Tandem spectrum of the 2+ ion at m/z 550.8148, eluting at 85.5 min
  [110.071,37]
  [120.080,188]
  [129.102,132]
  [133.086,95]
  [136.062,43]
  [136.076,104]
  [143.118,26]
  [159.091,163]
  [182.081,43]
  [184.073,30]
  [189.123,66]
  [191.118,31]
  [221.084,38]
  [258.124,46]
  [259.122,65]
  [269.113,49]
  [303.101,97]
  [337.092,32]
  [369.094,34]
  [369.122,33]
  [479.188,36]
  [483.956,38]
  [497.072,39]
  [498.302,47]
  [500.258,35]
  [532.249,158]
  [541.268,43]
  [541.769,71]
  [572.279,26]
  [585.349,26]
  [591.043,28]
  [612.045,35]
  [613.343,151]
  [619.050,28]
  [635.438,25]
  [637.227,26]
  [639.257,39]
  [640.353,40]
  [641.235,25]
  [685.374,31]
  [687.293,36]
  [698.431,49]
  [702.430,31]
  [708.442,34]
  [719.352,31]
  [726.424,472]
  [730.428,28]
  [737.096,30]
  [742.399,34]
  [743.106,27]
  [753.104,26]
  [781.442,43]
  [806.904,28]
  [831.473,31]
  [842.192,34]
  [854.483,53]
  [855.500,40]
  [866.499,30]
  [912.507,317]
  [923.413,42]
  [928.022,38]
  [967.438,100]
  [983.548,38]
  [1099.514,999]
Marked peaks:
| m/z | ion |
|---|---|
| 189.123 | y2 |
| 500.258 | b4 |
| 613.343 | b5 |
| 726.424 | b6 |
| 912.507 | b7 |
| 983.548 | b8 |
| 585.349 | a5 |
| 698.431 | a6 |
| 159.091 | immonium W |
Best candidate: RQTNIIWAV
Posterior probability: 98%
Precursor mass error: +1.1 ppm; Explained intensity: 27%; Backbone bonds with an ion: 5 of 8; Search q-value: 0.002; Residues whose order the peaks leave open: R1-N4

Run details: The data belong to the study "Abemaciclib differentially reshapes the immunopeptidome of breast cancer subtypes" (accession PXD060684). Biological source: Homo sapiens. The sample: strain: CAMA-1; material: cell line; health: breast adenocarcinoma (HR+); treatment: abemaciclib. Enzyme: none (no digestion step). Instrument: LTQ FT.